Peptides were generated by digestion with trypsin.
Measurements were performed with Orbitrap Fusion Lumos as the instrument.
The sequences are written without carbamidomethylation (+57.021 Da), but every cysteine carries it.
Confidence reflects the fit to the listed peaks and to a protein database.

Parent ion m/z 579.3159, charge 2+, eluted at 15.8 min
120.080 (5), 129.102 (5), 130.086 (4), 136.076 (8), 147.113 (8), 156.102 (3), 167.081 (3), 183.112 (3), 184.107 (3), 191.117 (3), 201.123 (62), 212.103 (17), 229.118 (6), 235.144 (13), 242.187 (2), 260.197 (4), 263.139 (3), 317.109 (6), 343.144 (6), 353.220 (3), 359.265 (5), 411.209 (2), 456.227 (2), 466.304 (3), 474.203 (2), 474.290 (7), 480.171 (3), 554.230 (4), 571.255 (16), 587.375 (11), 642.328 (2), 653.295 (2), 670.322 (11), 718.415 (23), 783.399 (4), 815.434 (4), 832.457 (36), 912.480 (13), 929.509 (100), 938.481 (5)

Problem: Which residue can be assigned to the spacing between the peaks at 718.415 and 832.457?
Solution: Peak-to-peak difference 114.042; matches asparagine (N), residue mass 114.043.

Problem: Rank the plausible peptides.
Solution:
* DIPNMLDVLK (prob. 99%)

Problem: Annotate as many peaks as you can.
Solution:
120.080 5 n/a
129.102 5 y1-H2O
130.086 4 y1-NH3
136.076 8 n/a
147.113 8 y1
156.102 3 n/a
167.081 3 n/a
183.112 3 n/a
184.107 3 int. PN-CO
191.117 3 n/a
201.123 62 a2
212.103 17 int. PN
229.118 6 b2
235.144 13 n/a
242.187 2 y2-H2O
260.197 4 y2
263.139 3 n/a
317.109 6 n/a
343.144 6 int. PNM
353.220 3 n/a
359.265 5 y3
411.209 2 n/a
456.227 2 int. IPNM
466.304 3 n/a
474.203 2 int. NMLD
474.290 7 y4
480.171 3 n/a
554.230 4 b5-NH3
571.255 16 b5
587.375 11 y5
642.328 2 n/a
653.295 2 n/a
670.322 11 int. PNMLDV
718.415 23 y6
783.399 4 n/a
815.434 4 y7-NH3
832.457 36 y7
912.480 13 y8-NH3
929.509 100 y8
938.481 5 n/a

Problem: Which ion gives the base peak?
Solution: The signal at m/z 929.509 is annotated y8: the last 8 residues (PNMLDVLK), charge 1+.